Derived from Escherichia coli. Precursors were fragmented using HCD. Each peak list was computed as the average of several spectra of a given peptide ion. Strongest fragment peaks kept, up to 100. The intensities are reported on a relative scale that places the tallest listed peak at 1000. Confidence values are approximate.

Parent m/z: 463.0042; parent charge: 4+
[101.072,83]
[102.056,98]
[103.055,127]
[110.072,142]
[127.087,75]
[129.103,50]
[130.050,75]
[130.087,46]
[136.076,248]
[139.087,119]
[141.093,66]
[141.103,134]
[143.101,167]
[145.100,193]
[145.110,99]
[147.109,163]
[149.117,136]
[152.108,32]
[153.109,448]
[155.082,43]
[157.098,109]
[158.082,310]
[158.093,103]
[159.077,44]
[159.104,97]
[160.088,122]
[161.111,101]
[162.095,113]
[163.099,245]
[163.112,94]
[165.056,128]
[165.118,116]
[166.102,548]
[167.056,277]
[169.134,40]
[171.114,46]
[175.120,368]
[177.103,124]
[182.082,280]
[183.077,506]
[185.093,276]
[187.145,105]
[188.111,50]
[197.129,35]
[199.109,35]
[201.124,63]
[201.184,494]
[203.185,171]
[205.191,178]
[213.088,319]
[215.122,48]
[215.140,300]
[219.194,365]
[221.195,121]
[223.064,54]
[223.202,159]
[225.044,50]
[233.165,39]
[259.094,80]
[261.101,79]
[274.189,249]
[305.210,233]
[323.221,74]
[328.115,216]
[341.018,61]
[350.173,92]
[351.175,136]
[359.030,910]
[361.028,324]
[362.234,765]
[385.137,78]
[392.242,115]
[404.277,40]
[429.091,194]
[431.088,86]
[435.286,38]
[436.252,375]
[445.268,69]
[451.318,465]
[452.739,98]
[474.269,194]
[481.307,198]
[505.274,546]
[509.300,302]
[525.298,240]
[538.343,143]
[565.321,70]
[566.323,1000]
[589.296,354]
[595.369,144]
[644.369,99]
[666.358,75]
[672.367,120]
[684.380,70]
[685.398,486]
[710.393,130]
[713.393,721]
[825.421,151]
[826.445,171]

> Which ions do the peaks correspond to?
{"b3": 566.323, "b1": 362.234, "b4": 713.393, "a4": 685.398, "y1": 451.318, "b2": 509.300, "tag ion": 305.210, "internal PDD": 328.115, "a2": 481.307, "y5": 825.421, "y3": 595.369, "y2": 538.343, "y4": 710.393, "y6-H2O++": 452.739, "internal PDDG": 385.137}

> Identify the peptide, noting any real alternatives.
  [+304.2054]-GFGFITPDDGSK[+304.2054] [0.99]

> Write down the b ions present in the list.
b1, b2, b3 and b4.

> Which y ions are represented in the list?
y1, y2, y3, y4 and y5.

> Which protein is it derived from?
Cold shock protein CspA (cspA, P0A9X9), residues 17 to 28; it is shared, with other genes numbering 1.